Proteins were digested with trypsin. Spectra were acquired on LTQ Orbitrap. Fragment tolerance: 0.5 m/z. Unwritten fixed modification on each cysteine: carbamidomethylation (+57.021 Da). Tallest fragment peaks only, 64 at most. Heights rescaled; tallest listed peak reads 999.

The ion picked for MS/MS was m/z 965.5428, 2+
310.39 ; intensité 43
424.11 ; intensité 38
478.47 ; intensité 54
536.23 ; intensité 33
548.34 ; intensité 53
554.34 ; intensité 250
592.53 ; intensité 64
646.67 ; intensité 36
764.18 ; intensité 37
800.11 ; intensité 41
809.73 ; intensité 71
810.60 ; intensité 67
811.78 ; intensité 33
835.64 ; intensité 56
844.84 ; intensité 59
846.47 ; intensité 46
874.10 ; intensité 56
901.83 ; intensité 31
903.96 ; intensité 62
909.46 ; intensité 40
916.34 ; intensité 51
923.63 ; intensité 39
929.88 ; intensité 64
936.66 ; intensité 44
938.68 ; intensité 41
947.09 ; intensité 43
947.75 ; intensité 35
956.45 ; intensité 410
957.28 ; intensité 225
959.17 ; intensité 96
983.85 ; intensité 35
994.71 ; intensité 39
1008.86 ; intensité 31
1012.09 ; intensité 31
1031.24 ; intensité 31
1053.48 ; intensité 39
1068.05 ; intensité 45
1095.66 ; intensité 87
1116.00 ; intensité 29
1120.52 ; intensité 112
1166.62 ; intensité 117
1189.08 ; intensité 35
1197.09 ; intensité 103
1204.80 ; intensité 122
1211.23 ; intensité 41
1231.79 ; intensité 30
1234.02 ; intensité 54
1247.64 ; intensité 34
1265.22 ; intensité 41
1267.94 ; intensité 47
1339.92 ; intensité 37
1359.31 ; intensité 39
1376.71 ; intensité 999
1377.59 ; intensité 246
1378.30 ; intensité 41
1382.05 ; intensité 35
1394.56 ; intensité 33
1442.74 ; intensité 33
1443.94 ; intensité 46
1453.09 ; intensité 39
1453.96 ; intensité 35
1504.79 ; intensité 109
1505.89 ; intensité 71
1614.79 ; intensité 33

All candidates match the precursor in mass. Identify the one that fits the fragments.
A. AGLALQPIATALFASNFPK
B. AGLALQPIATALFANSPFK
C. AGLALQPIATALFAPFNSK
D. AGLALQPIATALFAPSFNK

It's B: AGLALQPIATALFANSPFK. Matched b and y ion counts: 19 for A, 21 for B, 19 for C and 19 for D.

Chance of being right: 0.99
Annotated peaks: 478.47 y4, 592.53 y5, 923.63 y8, 994.71 y9, 1095.66 y10, 548.34 y10++, 1166.62 y11, 1376.71 y13, 1504.79 y14, 809.73 y15++, 554.34 b6, 835.64 b9, 936.66 b10, 1120.52 b12, 1267.94 b13, 536.23 b6-H2O, 956.45 precursor-H2O++, 1377.59 y13 M+1, 1505.89 y14 M+1